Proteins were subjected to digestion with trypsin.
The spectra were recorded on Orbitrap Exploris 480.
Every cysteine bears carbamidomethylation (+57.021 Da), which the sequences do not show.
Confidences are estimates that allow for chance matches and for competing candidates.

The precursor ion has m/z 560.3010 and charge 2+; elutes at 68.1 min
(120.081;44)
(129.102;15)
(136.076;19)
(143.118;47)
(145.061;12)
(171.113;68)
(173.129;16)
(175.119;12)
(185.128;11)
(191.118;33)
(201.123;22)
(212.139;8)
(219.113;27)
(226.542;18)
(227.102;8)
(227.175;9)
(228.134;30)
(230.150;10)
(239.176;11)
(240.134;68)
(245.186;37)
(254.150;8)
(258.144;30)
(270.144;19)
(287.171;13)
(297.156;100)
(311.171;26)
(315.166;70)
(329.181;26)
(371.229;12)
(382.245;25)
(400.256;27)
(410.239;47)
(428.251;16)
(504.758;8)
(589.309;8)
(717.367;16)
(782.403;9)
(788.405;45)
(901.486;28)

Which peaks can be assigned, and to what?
[(175.119, "y1 +R"), (589.309, "y4 +EWV"), (717.367, "y5 +Q"), (788.405, "y6 +A"), (901.486, "y7 +I"), (219.113, "b2 +AF"), (191.118, "a2"), (120.081, "imm F")]

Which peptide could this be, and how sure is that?
1. AFIAQEWVR	confident, 99%

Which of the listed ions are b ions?
b2.